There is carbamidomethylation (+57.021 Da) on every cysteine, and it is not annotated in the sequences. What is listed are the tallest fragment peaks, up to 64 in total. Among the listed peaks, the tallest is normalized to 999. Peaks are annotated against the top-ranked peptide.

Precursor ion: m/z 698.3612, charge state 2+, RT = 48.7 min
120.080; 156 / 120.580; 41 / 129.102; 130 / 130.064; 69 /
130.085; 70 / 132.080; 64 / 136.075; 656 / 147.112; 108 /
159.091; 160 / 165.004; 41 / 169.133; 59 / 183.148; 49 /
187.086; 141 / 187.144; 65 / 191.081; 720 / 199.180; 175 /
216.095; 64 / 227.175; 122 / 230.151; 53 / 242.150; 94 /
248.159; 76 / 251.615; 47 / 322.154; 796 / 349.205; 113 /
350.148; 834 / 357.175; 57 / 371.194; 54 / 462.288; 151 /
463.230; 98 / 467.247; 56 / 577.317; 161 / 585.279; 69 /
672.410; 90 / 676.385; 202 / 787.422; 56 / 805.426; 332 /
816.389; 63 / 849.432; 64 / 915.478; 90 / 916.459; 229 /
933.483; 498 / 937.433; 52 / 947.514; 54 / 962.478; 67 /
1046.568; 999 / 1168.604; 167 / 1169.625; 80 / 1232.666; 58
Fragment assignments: y(1)-H2O+ (129.102), y(1)-NH3+ (130.085), Imm-Y (136.075), y(1)+ (147.112), Imm-W (159.091), y(2)-H2O+ (230.151), internal LQ (242.150), y(2)+ (248.159), a(2)+ (322.154), y(3)+ (349.205), b(2)+ (350.148), internal QEV (357.175), y(4)+ (462.288), b(3)+ (463.230), y(8)++ (467.247), y(5)+ (577.317), y(6)+ (676.385), y(7)-H2O+ (787.422), y(7)+ (805.426), y(8)-H2O+ (915.478), y(8)-NH3+ (916.459), y(8)+ (933.483), y(9)+ (1046.568)
Candidate sequences:
* YWLQEVDLTTK (99%)
Modifications: none
Elemental formula: C65H98N14O20
Matched intensity: 70%
Backbone bonds with an ion: 9 of 10
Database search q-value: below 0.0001
Protein's organism: Caenorhabditis elegans
Order taken from the database: Y1-W2

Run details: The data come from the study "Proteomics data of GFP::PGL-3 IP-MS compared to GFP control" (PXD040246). This sample is of Caenorhabditis elegans origin. Conditions of this sample: material: embryos; treatment: heat stress (26 °C); extract: GFP-Trap immunoprecipitation. The protease used was trypsin. The spectra come from Orbitrap Exploris 480, and fragmentation was by HCD.